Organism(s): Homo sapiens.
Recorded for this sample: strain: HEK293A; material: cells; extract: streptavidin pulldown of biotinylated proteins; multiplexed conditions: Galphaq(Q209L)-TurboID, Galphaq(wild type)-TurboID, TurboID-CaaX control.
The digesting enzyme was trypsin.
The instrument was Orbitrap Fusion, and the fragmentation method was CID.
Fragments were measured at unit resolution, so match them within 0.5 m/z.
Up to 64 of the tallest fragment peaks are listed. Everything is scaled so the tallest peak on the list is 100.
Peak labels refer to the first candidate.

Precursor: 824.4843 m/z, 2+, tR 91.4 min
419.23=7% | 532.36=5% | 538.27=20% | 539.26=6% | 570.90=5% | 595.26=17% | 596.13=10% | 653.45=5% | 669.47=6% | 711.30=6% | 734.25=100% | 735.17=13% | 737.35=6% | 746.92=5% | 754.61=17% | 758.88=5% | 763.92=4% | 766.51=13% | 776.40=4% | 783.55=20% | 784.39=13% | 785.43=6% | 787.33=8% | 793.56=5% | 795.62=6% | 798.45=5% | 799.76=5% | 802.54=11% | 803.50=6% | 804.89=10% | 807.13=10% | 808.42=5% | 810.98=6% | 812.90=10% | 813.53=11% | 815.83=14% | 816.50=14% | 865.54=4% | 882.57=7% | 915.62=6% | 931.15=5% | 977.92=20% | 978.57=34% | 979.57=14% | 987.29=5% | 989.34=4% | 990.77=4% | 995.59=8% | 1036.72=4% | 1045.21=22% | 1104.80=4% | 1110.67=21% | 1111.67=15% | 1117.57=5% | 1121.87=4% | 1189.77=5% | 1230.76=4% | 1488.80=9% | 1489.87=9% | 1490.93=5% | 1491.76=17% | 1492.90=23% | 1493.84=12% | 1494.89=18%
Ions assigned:
  978.57 b6-NH3+
  1110.67 b7+
  783.55 b4+
  538.27 y2+
  1111.67 b7+ isotope
  979.57 y6+
  815.83 precursor-H2O++
  766.51 y4+
  784.39 b4+ isotope
  995.59 b6+
  882.57 b5+
  419.23 b1+
  539.26 y2+ isotope
  669.47 b3+
  653.45 y3+
  532.36 b2+
What it could be:
* [TMTpro]-NLHNVLDSK[TMTpro] | confident
Theoretical neutral mass: 1646.9601 Da